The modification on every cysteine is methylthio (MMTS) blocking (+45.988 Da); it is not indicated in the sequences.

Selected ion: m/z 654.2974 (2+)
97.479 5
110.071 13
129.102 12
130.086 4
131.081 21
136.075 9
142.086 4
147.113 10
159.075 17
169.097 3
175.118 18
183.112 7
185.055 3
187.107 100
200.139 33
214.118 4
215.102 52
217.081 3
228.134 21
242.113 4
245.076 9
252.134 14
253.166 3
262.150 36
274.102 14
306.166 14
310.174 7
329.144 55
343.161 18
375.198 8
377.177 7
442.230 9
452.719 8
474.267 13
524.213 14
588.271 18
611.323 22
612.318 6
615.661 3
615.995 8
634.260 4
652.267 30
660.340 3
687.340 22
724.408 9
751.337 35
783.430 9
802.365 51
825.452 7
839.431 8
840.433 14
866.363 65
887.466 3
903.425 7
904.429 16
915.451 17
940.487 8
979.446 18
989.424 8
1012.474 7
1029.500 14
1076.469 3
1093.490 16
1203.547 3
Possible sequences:
* DVNLDVQM[Oxidation]DSR	very strong
Formula: C51H86N16O22S; Monoisotopic mass: 1306.5823 Da; Mass error: -1.6 ppm; Matched intensity: 64%; Backbone bonds with an ion: 9 of 10; Taxon: Saccharomyces cerevisiae
Fragment annotation: y1 175.118, a2 187.107, internal-NL-CO 200.139, internal-VN 214.118, b2 215.102, internal-NL 228.134, y2 262.150, b3 329.144, internal-NLD 343.161, y3 377.177, b4 442.230, y4 524.213, y10-NH3++ 588.271, y5-H2O 634.260, y5 652.267, y6-CH4SO 687.340, y6 751.337, y7-CH4SO 802.365, y7 866.363, y8-CH4SO 915.451, y8 979.446, y9-NH3 1076.469, y9 1093.490

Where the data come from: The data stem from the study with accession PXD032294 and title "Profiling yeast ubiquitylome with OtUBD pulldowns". The sample was obtained from Saccharomyces cerevisiae. Conditions of this sample: material: whole cell lysate, affinity pulldown eluate; medium: YPD; time: mid-exponential phase. The digestion used trypsin. Note that the instrument was Q Exactive.